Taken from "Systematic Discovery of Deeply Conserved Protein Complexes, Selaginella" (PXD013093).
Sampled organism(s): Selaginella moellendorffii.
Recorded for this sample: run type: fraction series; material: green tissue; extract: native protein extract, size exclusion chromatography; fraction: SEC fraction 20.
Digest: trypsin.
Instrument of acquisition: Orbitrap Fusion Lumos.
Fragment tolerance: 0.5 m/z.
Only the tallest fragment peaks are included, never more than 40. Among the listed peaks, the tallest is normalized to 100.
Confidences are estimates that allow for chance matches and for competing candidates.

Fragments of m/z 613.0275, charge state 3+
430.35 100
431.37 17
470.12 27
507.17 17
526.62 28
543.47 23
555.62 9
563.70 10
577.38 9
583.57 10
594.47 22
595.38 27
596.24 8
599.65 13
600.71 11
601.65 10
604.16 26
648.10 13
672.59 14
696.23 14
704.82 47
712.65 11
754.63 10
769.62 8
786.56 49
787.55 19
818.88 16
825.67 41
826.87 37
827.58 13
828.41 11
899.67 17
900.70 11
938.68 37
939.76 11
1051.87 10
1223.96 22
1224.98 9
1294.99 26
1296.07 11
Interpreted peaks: {"y4": 430.35, "y4 13C": 431.37, "b9^2+": 470.12, "y9^2+": 507.17, "b10^2+": 526.62, "y5": 543.47, "y10^2+": 563.70, "b11^2+": 583.57, "b6": 599.65, "b12^2+": 648.10, "y6": 672.59, "b13^2+": 704.82, "b7": 712.65, "y7": 786.56, "y7 13C": 787.55, "b8": 825.67, "y8": 899.67, "y8 13C": 900.70, "b9": 938.68, "b9 13C": 939.76, "b10": 1051.87, "b12": 1294.99, "b12 13C": 1296.07}
Best match: AIVDSILILINEIPDAK
How sure: secure
Modified residues: none
Formula: C84H145N19O26
Precursor error: -0.1 ppm
Share of listed intensity explained: 68%
Backbone bonds with an ion: 8 of 16
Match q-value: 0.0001